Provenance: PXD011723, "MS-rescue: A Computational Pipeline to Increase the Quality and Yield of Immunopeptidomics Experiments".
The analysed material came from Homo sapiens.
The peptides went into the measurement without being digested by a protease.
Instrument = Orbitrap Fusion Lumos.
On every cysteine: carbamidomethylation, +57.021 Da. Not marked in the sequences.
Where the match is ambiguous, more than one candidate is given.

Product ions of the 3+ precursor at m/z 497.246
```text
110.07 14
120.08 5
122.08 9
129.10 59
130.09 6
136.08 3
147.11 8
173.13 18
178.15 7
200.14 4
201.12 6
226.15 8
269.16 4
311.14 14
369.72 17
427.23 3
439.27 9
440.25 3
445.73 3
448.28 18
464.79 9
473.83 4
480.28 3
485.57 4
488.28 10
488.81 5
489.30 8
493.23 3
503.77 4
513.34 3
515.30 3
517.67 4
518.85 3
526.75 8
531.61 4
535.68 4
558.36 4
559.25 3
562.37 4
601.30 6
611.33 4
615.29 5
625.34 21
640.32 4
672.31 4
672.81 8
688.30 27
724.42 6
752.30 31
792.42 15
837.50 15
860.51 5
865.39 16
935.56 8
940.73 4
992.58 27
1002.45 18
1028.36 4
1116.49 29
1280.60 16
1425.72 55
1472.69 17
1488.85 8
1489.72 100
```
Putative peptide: RM[Oxidation]FADDLHNLNK
Probability correct: 99%
PTMs: oxidation on M2
Molecular formula: C63H100N20O20S
Calculated monoisotopic mass: 1488.7143 Da
Intensity explained: 49%
Backbone bonds with an ion: 7 of 11
Source protein: Large ribosomal subunit protein mL51 (MRPL51, Q4U2R6)
Species: Homo sapiens
Stretches of unproven order: R1-D5
Peak annotations: 147.11: y1 +K, 488.28: y4 +NLN, 625.34: y5 +H, 369.72: y6^2 +L, 427.23: y7^2 +D, 752.30: b6, 865.39: b7 +L, 1002.45: b8 +H, 1116.49: b9 +N, 615.29: b10^2 +L, 672.31: b11^2 +N, 129.10: y1-H2O, 130.09: y1-NH3, 688.30: b6-CH4SO, 1489.72: parent, 110.07: imm(H), 120.08: imm(F)